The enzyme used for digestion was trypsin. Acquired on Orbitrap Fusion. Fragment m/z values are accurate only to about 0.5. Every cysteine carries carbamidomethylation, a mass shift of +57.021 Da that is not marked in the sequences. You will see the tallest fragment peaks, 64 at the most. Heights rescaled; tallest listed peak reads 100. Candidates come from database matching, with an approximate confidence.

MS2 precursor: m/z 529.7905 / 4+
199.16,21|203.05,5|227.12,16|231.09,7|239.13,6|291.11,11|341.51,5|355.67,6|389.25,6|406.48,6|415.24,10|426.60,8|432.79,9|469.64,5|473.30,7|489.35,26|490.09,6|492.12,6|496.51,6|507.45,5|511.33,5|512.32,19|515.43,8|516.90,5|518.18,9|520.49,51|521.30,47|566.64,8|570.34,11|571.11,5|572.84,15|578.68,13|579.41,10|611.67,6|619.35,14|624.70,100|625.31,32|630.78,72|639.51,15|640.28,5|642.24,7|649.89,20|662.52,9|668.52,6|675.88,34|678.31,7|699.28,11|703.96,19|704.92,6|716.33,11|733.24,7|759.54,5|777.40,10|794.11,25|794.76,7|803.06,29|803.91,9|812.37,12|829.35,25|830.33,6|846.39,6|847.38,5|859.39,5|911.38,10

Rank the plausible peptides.
LIGVEPTESNVLSGGKPGPHK, 0.99

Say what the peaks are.
ion	m/z
y19³⁺	630.78
b10²⁺	520.49
y16²⁺	803.06
y10²⁺	489.35
y16-H2O²⁺	794.11
a2	199.16
b5	512.32
y14²⁺	703.96
b2	227.12
y13²⁺	639.51
y17³⁺	578.68
b11²⁺	570.34
b14²⁺	699.28
y8	777.40
y5-NH3	518.18
y9²⁺	432.79
y13³⁺	426.60
y9-H2O	846.39

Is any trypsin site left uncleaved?
Count: 0.

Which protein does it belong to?
Cysteine synthase (KP509_02G017000, A0A8T2VBN8), residues 205 to 225.

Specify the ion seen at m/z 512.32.
The signal at m/z 512.32 corresponds to b5, namely the first 5 residues (LIGVE), charge 1+.

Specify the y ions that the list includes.
y8, y9, y10, y13, y14, y16, y17 and y19.